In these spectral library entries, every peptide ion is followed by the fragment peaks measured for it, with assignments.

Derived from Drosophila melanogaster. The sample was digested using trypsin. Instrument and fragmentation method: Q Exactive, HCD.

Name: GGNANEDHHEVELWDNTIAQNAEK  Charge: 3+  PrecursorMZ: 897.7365
102.055 ... 10% "E immonium"
110.071 ... 17% "H immonium"
115.050 ... 9% "b2"
129.102 ... 19% "y1-H2O"
130.065 ... 15%
130.086 ... 10% "y1-NH3"
136.075 ... 14%
147.112 ... 22% "y1"
159.091 ... 63% "W immonium"
186.087 ... 12% "internal-NA"
197.128 ... 8% "internal-TI-H2O"
215.137 ... 10% "internal-TI"
216.097 ... 8% "internal-NT"
229.092 ... 31% "b3"
258.144 ... 13% "y2-H2O"
272.135 ... 12% "a4"
275.124 ... 8% "internal-HH"
276.154 ... 11% "y2"
300.129 ... 13% "b4"
302.112 ... 10% "internal-WD"
314.145 ... 10% "internal-AQN"
347.191 ... 13% "y3"
352.123 ... 8%
385.181 ... 8% "internal-AQNA"
426.201 ... 8%
444.213 ... 8%
461.234 ... 31% "y4"
517.206 ... 17% "internal-WDNT"
522.692 ... 12% "b10-NH3++"
531.204 ... 37% "b10++"
558.228 ... 8%
566.743 ... 13%
572.261 ... 13% "y5-NH3"
580.738 ... 32% "b11++"
589.293 ... 26% "y5"
631.266 ... 9%
636.256 ... 8% "b12-H2O++"
636.744 ... 25% "b12-NH3++"
643.306 ... 10% "y6-NH3"
645.258 ... 100% "b12++"
660.329 ... 89% "y6"
687.800 ... 9%
693.292 ... 16% "b13-NH3++"
701.800 ... 33% "b13++"
773.417 ... 44% "y7"
795.313 ... 13%
818.366 ... 83%
844.343 ... 8%
852.350 ... 13% "b15++"
865.418 ... 9%
874.463 ... 22% "y8"
932.362 ... 11% "b9"
950.897 ... 9% "b17-H2O++"
960.395 ... 8%
971.478 ... 10% "y9-NH3"
988.504 ... 31% "y9"
1061.398 ... 16% "b10"
1086.509 ... 16% "y10-NH3"
1103.529 ... 49% "y10"
1160.473 ... 14% "b11"
1272.553 ... 11%
1289.563 ... 33%
1291.511 ... 10%
1402.611 ... 17%
ID confidence: 0.99

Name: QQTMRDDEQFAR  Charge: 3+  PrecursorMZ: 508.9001
101.071 ... 46% "a1"
102.055 ... 30% "E immonium"
112.088 ... 13% "R-NH3 immonium"
113.071 ... 16%
115.087 ... 13%
120.081 ... 68% "F immonium"
128.082 ... 21%
129.066 ... 58%
129.102 ... 45%
130.086 ... 13%
130.098 ... 11%
131.082 ... 25%
136.076 ... 17%
141.066 ... 19%
143.081 ... 10%
146.092 ... 13%
147.113 ... 17%
157.097 ... 21%
158.092 ... 17% "y1-NH3"
159.077 ... 17%
175.119 ... 85% "y1"
185.092 ... 12%
195.077 ... 15%
205.100 ... 10%
211.120 ... 14%
212.103 ... 27%
215.139 ... 12%
229.130 ... 13% "a2"
234.124 ... 24%
239.114 ... 19% "b2-H2O"
240.098 ... 41% "b2-NH3"
246.156 ... 34% "y2"
255.109 ... 10%
324.120 ... 9%
341.146 ... 21% "b3-NH3"
387.163 ... 13% "internal-RDD"
393.224 ... 59% "y3"
402.227 ... 10%
416.226 ... 19%
429.181 ... 27% "b7-H2O++"
497.221 ... 33%
502.897 ... 100% "parent-H2O+++"
504.259 ... 30% "y4-NH3"
518.744 ... 22% "y8++"
519.789 ... 12%
521.284 ... 45% "y4"
551.782 ... 23%
557.731 ... 15% "b9-H2O++"
575.751 ... 11% "y9-NH3++"
584.264 ... 29% "y9++"
612.774 ... 13%
615.283 ... 10%
619.249 ... 15%
626.272 ... 13% "y10-NH3++"
632.310 ... 9% "y5-H2O"
634.788 ... 86% "y10++"
650.325 ... 27% "y5"
690.307 ... 14% "y11-NH3++"
698.816 ... 10% "y11++"
715.410 ... 12%
765.348 ... 11% "y6"
841.312 ... 12%
858.340 ... 20% "b7-NH3"
987.383 ... 10% "b8-NH3"
ID confidence: 0.99

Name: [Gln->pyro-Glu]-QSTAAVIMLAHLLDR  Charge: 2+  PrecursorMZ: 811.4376
101.071 ... 23% "Q immonium"
102.055 ... 9%
110.072 ... 30% "H immonium"
120.081 ... 67%
129.102 ... 55%
130.086 ... 23%
133.086 ... 25%
136.076 ... 100%
141.102 ... 7%
143.081 ... 8% "internal-AA"
147.113 ... 30%
159.078 ... 6%
159.091 ... 32%
169.097 ... 17%
169.133 ... 25%
171.113 ... 6% "internal-AV"
173.128 ... 20%
175.119 ... 61% "y1"
177.113 ... 6%
183.149 ... 16%
185.092 ... 6%
186.124 ... 33%
187.108 ... 7%
187.144 ... 6%
197.128 ... 8%
199.180 ... 7%
201.123 ... 29% "internal-LD-CO"
213.159 ... 6% "internal-VI"
226.118 ... 6%
227.103 ... 9%
228.134 ... 7%
229.119 ... 6% "internal-LD"
240.135 ... 8%
242.150 ... 6% "internal-AAV"
244.165 ... 6%
245.131 ... 6% "internal-IM"
251.148 ... 6% "internal-HL"
272.123 ... 6% "a3"
282.108 ... 14% "b3-H2O"
300.118 ... 7% "b3"
343.160 ... 22% "a4"
353.146 ... 24% "b4-H2O"
371.155 ... 76% "b4"
442.193 ... 65% "b5"
516.316 ... 9% "y4"
541.259 ... 30% "b6"
653.374 ... 8% "y5"
654.349 ... 17% "b7"
705.411 ... 7%
724.406 ... 23% "y6"
831.476 ... 7%
837.496 ... 32% "y7"
838.485 ... 6%
952.486 ... 8% "b10-NH3"
968.540 ... 47% "y8"
969.527 ... 19%
1023.526 ... 17%
1024.514 ... 6%
1081.618 ... 57% "y9"
1102.574 ... 9%
1136.605 ... 16%
1138.606 ... 14%
1180.682 ... 27% "y10"
1252.693 ... 6%
ID confidence: 0.99

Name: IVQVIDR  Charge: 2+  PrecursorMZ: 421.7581
101.071 ... 38% "Q immonium"
102.055 ... 14%
110.071 ... 30%
112.087 ... 9% "R-NH3 immonium"
115.087 ... 13%
116.071 ... 9%
120.081 ... 54%
129.102 ... 62%
130.086 ... 24%
131.081 ... 13%
136.076 ... 37%
143.081 ... 12%
147.112 ... 30%
157.133 ... 27%
158.092 ... 13% "y1-NH3"
159.076 ... 11%
171.149 ... 69%
173.128 ... 57%
175.119 ... 100% "y1"
183.112 ... 18%
185.129 ... 15%
185.164 ... 86% "a2"
199.144 ... 24%
199.180 ... 21%
200.138 ... 17%
201.123 ... 36%
207.112 ... 15%
213.086 ... 9%
213.160 ... 21% "b2"
215.138 ... 11%
226.118 ... 12%
228.134 ... 23%
231.096 ... 21%
235.107 ... 12%
241.081 ... 17%
243.655 ... 30%
244.161 ... 10%
259.092 ... 20%
273.119 ... 11% "y2-NH3"
288.202 ... 12%
289.162 ... 10%
290.145 ... 12% "y2"
306.676 ... 14% "y5-H2O++"
389.250 ... 20%
403.230 ... 25% "y3"
416.263 ... 17%
468.283 ... 9%
486.304 ... 89%
488.274 ... 10%
502.297 ... 42% "y4"
518.296 ... 9%
527.236 ... 10%
529.301 ... 10%
545.303 ... 29%
585.372 ... 20%
598.356 ... 20%
612.348 ... 16% "y5-H2O"
613.331 ... 28% "y5-NH3"
618.276 ... 11%
630.357 ... 73% "y5"
644.372 ... 83%
702.414 ... 10%
729.426 ... 22% "y6"
743.447 ... 13%
ID confidence: 0.99